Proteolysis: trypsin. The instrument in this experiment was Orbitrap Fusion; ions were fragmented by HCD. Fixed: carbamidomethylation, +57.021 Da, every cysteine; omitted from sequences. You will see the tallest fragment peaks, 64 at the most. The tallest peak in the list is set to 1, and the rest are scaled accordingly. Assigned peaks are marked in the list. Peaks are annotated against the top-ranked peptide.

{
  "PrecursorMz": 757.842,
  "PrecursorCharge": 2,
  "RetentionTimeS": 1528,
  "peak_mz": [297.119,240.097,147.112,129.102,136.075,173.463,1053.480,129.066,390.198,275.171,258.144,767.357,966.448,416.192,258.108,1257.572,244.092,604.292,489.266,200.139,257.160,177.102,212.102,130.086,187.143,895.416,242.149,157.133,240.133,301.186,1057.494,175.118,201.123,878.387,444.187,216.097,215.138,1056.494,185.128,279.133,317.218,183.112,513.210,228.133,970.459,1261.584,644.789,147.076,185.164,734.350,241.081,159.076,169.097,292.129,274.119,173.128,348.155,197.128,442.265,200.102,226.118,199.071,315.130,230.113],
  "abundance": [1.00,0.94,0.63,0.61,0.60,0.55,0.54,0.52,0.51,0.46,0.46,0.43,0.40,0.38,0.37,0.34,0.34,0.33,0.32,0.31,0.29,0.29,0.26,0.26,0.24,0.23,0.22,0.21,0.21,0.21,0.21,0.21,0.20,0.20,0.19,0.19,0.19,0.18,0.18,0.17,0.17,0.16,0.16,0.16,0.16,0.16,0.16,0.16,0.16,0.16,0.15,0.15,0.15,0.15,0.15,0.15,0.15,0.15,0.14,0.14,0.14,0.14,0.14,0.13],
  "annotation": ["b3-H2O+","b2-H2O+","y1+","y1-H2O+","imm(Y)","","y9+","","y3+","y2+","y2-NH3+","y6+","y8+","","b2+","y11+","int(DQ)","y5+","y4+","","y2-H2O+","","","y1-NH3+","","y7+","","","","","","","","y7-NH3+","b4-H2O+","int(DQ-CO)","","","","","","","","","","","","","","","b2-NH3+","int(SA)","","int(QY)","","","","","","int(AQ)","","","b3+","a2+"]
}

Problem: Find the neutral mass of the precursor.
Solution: Evaluating 2 × (m/z − 1.00728) gives 1513.669 Da.

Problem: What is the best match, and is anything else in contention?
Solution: EQGFSAQYDVDQK
Reliability: 0.99

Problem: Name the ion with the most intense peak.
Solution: Ion b3-H2O+ is the peak at m/z 297.119: the first 3 residues (EQG), charge 1+ after loss of water.

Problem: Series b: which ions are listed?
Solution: b2 and b3.

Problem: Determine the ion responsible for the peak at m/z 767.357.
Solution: m/z: 767.357 | Ion: y6+ | Description: the last 6 residues (YDVDQK), charge 1+

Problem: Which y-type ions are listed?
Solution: y1, y2, y3, y4, y5, y6, y7, y8, y9 and y11.